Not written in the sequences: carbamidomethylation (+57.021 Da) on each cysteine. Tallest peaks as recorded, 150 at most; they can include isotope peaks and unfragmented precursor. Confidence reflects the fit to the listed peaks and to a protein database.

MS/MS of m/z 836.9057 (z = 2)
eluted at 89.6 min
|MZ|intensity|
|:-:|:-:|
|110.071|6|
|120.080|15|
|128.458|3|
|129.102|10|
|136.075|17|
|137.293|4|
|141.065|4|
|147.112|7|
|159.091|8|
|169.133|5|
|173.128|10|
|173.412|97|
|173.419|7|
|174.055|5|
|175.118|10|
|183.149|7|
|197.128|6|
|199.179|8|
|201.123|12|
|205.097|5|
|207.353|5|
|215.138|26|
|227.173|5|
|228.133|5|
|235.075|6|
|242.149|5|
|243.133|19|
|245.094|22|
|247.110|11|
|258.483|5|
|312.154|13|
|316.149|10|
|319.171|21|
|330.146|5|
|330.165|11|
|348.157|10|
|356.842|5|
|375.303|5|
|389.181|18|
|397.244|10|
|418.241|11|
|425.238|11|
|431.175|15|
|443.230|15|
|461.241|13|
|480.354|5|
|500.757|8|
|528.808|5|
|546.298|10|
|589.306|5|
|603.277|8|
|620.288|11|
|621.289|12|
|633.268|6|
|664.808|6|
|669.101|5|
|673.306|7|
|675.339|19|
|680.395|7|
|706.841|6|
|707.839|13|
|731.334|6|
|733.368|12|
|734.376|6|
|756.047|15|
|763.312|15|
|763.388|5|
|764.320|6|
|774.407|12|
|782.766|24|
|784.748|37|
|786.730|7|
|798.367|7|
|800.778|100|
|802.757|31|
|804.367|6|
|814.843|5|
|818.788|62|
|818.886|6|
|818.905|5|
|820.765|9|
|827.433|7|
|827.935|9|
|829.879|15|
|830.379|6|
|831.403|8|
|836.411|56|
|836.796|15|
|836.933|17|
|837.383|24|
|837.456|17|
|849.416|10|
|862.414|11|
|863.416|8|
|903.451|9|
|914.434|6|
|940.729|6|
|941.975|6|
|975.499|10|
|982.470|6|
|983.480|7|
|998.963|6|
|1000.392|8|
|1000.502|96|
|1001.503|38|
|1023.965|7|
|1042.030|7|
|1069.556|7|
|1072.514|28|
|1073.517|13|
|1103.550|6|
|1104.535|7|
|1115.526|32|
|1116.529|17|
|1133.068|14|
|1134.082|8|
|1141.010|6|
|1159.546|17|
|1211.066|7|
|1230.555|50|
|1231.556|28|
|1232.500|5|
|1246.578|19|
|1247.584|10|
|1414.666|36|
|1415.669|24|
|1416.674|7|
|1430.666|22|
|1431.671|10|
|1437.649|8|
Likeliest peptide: ELSLDDPEVEQVSGR, probability 0.99
Mods: none
Elemental formula: C69H113N19O29
Calculated mass: 1671.7952 Da
Precursor error: +1.0 ppm
Share of listed intensity explained: 28%
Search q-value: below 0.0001
From protein: Alanyl-tRNA editing protein Aarsd1 (AARSD1, Q9BTE6)
Fragment ions: y1 at 175.12, a2 at 215.14, b2 at 243.13, b3-H2O at 312.15, int. SLD at 316.15, y3 at 319.17, b3 at 330.17, y4 at 418.24, b4-H2O at 425.24, int. SLDD at 431.18, y9++ at 500.76, y5 at 546.30, b6 at 673.31, y6 at 675.34, y13-H2O++ at 706.84, y7 at 774.41, y8 at 903.45, y9-NH3 at 983.48, y9 at 1000.50, y9 iso1 at 1001.50, y10 at 1115.53, y10 iso1 at 1116.53, y11 at 1230.56, y11 iso1 at 1231.56, y13 at 1430.67, y13 iso1 at 1431.67

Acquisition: Material from Homo sapiens was analysed. Digest: trypsin. Fragmentation: HCD; instrument: Orbitrap Fusion.